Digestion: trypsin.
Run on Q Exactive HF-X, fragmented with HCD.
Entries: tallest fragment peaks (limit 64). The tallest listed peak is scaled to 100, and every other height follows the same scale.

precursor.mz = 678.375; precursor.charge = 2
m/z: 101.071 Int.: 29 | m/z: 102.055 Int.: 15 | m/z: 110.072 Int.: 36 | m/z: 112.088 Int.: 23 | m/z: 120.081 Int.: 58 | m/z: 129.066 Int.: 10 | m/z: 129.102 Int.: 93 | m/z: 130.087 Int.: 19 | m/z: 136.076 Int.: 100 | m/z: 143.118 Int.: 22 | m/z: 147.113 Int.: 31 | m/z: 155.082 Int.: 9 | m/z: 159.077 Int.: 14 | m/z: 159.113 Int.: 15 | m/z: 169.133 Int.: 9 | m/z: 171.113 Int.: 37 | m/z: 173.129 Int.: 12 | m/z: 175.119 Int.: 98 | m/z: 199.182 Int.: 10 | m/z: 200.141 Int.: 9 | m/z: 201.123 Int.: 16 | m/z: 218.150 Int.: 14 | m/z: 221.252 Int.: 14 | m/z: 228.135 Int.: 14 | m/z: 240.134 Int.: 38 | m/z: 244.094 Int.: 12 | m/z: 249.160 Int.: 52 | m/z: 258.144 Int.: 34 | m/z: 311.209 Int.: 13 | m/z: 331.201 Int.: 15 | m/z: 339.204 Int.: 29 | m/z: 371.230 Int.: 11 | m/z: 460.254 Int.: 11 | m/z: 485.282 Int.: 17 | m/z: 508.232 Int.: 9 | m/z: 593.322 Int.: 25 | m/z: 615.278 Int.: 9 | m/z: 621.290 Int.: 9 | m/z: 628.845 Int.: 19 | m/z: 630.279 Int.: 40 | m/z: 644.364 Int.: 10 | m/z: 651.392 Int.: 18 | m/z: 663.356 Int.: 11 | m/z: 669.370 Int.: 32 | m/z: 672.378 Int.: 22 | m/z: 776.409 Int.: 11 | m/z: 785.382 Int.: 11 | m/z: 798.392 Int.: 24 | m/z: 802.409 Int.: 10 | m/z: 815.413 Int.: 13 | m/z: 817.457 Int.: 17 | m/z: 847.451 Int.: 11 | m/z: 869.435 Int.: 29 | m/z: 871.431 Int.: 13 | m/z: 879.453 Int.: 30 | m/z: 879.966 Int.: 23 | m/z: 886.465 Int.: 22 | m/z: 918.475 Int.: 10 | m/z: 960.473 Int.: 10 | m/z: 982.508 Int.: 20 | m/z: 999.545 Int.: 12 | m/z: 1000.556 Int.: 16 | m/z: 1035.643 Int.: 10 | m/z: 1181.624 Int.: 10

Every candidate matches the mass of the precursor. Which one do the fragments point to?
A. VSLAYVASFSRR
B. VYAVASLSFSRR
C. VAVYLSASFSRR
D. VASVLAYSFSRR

D. The b and y ion matches total 4 for A, 3 for B, 5 for C and 9 for D.

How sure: confident
Interpreted peaks: immonium R-NH3 (112.088); immonium F (120.081); immonium Y (136.076); a2 (143.118); AS internal (159.077); b2 (171.113); y1 (175.119); b3-H2O (240.134); b3 (258.144); b4-H2O (339.204); ASVL internal (371.230); y10^2 (593.322); y11^2 (628.845); prec-H2O^2 (669.370); y6-NH3 (798.392); y6 (815.413); y7-NH3 (869.435); y7 (886.465); y8-NH3 (982.508); y8 (999.545); b11 (1181.624)